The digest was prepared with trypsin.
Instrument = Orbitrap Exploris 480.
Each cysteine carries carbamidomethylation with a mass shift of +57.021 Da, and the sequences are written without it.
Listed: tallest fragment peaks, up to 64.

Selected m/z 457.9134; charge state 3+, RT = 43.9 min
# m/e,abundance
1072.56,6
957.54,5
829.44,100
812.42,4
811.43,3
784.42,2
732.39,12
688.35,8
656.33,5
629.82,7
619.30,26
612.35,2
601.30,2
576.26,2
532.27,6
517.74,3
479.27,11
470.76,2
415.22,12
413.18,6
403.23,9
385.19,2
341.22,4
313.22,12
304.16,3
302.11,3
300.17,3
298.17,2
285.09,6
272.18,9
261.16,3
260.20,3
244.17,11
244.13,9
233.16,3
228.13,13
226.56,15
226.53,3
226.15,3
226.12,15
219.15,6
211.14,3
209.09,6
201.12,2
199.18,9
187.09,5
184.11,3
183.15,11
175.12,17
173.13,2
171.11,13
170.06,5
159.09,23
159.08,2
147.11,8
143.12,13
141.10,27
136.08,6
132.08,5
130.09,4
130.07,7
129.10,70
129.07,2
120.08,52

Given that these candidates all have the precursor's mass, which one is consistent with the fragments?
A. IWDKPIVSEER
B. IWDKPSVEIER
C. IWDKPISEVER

Candidate C, IWDKPISEVER. b and y ions matched in the spectrum: 11 for A, 10 for B and 13 for C.

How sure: 99%
Ions assigned:
ion	m/z
y1	175.12
y2	304.16
y3	403.23
y4	532.27
y5	619.30
y6	732.39
y7	829.44
y7^2	415.22
y8	957.54
y8^2	479.27
y9	1072.56
y10^2	629.82
b2	300.17
y7-18	811.43
y7-17	812.42
y8-17^2	470.76
a2	272.18
int. PIS	298.17
immonium W	159.09